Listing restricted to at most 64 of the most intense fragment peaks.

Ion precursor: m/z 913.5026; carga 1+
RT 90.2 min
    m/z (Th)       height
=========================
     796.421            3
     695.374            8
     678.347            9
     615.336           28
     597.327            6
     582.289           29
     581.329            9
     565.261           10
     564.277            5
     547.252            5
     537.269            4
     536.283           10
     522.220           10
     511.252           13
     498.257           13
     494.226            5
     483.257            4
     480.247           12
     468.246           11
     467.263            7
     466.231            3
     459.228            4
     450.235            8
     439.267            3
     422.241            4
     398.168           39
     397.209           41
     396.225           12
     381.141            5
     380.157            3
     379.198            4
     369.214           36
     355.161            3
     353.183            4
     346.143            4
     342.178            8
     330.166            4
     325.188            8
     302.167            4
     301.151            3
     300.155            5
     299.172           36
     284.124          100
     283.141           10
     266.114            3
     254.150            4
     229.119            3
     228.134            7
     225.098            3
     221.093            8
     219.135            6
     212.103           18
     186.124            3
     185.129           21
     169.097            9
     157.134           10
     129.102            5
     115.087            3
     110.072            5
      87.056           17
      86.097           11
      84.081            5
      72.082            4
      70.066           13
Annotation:
ion	m/z
y2 +TV	219.135
y6	615.336
b2 +AL	185.129
b3 +N	299.172
b4 +P	396.225
b5 +A	467.263
b6 +D	582.289
b7 +I	695.374
b8 +T	796.421
y6-H2O	597.327
b4-NH3	379.198
b5-NH3	450.235
b6-H2O	564.277
b6-NH3	565.261
b7-NH3	678.347
a2	157.134
a5	439.267
int. NPA	283.141
int. PAD	284.124
int. ADI	300.155
int. LNP	325.188
int. DIT	330.166
int. PADI	397.209
int. NPAD	398.168
int. PADIT	498.257
imm P	70.066
imm V	72.082
imm L/I	86.097
imm N	87.056
Peptide candidates:
1. ALNPADITV - confident
Mods: none | Elemental formula: C40H68N10O14 | Monoisotopic mass: 912.4916 Da | Precursor mass error: +4.0 ppm | Bond coverage: 7 of 8 | From protein: Negative elongation factor C/D (NELFCD, Q8IXH7) | Protein positions: 304-312 | Measured neutral mass: 912.495 Da | Order not fixed by the main ion series: A1-L2

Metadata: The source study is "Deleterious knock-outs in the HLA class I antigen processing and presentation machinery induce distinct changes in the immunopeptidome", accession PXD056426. Sample from Homo sapiens. The sample: strain: HAP1; material: cultured cells; extract: HLA class I immunopeptides (W6/32 immunoprecipitation). A protease was not used on the sample before the peptides were measured. Fragmentation: HCD; instrument: Q Exactive HF.